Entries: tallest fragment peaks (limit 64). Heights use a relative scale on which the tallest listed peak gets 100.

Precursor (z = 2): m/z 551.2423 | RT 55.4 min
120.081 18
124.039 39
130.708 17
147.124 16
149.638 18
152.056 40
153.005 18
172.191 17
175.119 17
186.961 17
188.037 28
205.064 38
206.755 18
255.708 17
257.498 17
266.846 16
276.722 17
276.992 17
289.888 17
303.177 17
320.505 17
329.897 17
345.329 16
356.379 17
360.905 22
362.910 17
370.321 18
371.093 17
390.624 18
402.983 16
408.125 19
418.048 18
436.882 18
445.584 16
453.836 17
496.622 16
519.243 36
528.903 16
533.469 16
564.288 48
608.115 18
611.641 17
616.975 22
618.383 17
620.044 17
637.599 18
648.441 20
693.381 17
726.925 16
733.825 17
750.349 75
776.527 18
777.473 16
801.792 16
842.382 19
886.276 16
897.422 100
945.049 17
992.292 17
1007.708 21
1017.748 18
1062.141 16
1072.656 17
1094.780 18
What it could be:
1) GM(ox)FGENFGAR (prob. 0.99)
Mods: oxidation on M2 | Calculated mass: 1100.4709 Da | Explained intensity: 25% | Bonds covered: 5 of 9 | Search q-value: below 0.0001 | Species: Chlamydomonas reinhardtii
Peak assignments:
120.081: immonium F
175.119: y1
205.064: b2
303.177: y3
519.243: parent-CH4SO++
564.288: y5
750.349: y7
897.422: y8

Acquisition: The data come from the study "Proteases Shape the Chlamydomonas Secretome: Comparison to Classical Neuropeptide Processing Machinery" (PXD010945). The sample is from Chlamydomonas reinhardtii. Soluble mating secretome separated by SDS-PAGE, gel slices in-gel digested with trypsin; nanoUPLC C18 reversed-phase, 3-35% acetonitrile gradient, Orbitrap Fusion DDA; Mascot search. The sample: material: soluble secretome of mating gametes; extract: SDS-PAGE gel slice, tryptic digest. The peptides come from proteins digested with trypsin. Which instrument? Orbitrap Fusion.